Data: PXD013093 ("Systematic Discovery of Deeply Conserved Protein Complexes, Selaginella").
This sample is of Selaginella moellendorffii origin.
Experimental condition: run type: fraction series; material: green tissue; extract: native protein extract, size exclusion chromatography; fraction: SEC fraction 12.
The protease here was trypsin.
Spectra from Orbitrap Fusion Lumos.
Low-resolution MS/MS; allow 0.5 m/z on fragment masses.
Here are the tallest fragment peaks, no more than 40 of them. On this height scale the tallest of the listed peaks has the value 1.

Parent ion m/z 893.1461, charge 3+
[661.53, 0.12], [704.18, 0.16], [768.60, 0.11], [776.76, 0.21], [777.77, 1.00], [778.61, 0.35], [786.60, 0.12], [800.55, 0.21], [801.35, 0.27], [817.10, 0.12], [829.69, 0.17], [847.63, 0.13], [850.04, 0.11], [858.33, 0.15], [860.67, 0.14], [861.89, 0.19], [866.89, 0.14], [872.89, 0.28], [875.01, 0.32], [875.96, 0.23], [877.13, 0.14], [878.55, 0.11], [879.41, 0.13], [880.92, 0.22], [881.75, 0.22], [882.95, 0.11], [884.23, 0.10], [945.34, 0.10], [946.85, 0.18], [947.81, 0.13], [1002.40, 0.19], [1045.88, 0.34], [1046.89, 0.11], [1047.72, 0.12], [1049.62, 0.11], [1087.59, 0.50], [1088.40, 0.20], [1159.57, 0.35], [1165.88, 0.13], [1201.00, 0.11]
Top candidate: YNAGVGINKPEFTAAVVVADKGDTLK 0.90
PTMs: none
Elemental formula: C120H193N31O38
Precursor error: +1.6 ppm
Bonds covered: 9 of 25
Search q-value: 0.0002
Residues the ladder does not order: Y1-V5, G6-I7, K9-V16, K21-D23, T24-K26
What each peak is: 661.53 -> y6, 776.76 -> y7, 817.10 -> b16²⁺, 829.69 -> y8-H2O, 847.63 -> y8, 866.89 -> b17²⁺, 945.34 -> y18²⁺, 946.85 -> y9, 947.81 -> y9 isotope, 1002.40 -> y19²⁺, 1045.88 -> y10, 1046.89 -> y10 isotope, 1087.59 -> y21²⁺, 1159.57 -> b23²⁺, 1201.00 -> y24²⁺ or b24-H2O²⁺